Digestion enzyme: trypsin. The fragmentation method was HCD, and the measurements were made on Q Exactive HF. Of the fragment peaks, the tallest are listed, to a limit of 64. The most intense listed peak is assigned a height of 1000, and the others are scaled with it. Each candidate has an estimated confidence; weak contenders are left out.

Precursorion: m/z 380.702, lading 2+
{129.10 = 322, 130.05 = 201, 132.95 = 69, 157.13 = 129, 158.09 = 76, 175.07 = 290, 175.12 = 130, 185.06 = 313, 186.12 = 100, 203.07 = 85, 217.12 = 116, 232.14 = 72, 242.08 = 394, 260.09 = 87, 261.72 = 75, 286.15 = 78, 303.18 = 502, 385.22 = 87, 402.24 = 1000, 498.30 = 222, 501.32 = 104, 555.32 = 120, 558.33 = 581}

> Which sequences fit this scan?
DSGVVGAR (confidence 99%)

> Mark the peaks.
* 158.09 = y1-NH3+
* 175.07 = a2+
* 175.12 = y1+
* 185.06 = b2-H2O+
* 203.07 = b2+
* 242.08 = b3-H2O+
* 260.09 = b3+
* 286.15 = y3-NH3+
* 303.18 = y3+
* 385.22 = y4-NH3+
* 402.24 = y4+
* 501.32 = y5+
* 558.33 = y6+

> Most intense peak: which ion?
The annotation at m/z 402.24 is y4+, which stands for the last 4 residues (VGAR), charge 1+.

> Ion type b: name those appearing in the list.
b2 and b3.